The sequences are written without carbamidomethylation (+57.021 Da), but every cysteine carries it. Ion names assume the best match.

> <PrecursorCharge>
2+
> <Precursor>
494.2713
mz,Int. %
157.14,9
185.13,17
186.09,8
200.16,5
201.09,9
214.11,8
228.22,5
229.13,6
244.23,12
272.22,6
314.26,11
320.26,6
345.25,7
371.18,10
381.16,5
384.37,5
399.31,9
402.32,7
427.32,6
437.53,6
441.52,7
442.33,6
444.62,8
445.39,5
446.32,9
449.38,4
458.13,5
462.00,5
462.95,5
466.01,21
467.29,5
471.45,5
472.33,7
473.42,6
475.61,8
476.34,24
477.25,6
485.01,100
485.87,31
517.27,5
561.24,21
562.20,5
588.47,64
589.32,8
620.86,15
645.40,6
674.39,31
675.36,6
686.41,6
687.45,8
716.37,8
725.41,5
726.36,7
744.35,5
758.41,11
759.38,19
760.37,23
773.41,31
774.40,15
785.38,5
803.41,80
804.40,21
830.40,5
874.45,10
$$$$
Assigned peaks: 157.14 a2 | 185.13 b2 | 244.23 y2 | 314.26 b3 | 345.25 y3 | 399.31 a4 | 402.32 y7++ | 427.32 b4 | 446.32 y4 | 485.01 parent-H2O++ | 561.24 y5 | 562.20 y5 13C | 674.39 y6 | 675.36 y6 13C | 716.37 a7 | 726.36 b7-H2O | 744.35 b7 | 785.38 y7-H2O | 803.41 y7 | 804.40 y7 13C | 874.45 y8
Sequence: LAELDTTPK
Certainty: almost certain
Chemical formula: C43H74N10O16
Calculated monoisotopic mass: 986.5284 Da
Bonds covered: 7 of 8
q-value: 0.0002
Observed mass: 986.528 Da

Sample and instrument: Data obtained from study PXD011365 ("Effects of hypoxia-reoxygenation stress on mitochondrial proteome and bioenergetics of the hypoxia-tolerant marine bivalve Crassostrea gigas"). Sample origin: Magallana gigas. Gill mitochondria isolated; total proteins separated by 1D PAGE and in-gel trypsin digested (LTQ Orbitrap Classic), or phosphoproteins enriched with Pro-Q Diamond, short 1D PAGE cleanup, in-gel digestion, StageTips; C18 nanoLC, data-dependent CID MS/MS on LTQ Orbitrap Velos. Experimental condition: material: gill mitochondria; extract: phosphoprotein-enriched mitochondrial proteins. Digestion was done with trypsin. Fragment masses are of low resolution, good to about 0.5 m/z.